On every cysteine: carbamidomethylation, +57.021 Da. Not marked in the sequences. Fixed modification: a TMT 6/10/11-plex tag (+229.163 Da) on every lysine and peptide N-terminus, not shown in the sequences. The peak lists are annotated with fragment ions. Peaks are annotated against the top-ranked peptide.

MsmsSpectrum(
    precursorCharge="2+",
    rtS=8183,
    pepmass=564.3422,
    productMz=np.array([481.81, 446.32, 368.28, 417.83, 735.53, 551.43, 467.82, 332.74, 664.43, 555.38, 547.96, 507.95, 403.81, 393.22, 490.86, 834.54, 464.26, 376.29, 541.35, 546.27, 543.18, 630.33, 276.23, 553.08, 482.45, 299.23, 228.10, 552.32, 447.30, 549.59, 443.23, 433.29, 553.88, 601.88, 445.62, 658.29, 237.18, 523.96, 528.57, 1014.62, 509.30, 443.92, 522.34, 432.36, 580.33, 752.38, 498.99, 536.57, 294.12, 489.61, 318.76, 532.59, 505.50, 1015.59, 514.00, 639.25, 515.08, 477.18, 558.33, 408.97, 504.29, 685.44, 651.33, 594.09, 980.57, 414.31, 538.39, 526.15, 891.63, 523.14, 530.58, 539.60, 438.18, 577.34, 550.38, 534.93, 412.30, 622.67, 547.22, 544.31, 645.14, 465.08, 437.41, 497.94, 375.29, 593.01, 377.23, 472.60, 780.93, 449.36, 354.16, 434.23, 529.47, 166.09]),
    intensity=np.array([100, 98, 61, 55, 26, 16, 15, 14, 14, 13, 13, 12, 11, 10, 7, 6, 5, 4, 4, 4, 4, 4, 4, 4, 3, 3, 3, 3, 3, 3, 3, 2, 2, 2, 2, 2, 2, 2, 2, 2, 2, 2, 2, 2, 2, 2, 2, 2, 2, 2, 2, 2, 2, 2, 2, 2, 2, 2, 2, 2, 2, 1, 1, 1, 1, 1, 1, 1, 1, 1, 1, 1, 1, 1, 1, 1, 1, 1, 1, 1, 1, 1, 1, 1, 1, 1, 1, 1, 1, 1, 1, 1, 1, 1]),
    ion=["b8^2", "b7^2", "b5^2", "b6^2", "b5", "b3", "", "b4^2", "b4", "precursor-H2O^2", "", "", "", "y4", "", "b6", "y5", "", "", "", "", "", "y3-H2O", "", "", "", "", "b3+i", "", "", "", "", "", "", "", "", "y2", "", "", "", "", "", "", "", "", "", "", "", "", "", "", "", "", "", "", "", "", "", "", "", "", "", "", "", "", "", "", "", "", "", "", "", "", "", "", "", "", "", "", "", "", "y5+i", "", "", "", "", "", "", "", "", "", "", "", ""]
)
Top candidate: LAHIAVGAF (prob. 99%)
Modifications: only the fixed ones
Elemental formula: C51[13C]4H87N12[15N]O12
Share of listed intensity explained: 69%
Bonds covered: 6 of 8
Organism: Homo sapiens

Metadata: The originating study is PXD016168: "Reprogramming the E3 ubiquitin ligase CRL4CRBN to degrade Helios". Derived from Homo sapiens. Sample conditions: run type: fraction series; strain: Jurkat; material: cells; health: T-cell acute lymphoblastic leukemia cell line; time: 4 hours; tmt channels: vehicle (DMSO) x3, ALV1 1 µM, ALV2 1 µM; fraction: 24. Enzymatic digestion was performed using trypsin. Run on Orbitrap Fusion Lumos, fragmented with CID. Fragment m/z values are accurate only to about 0.5.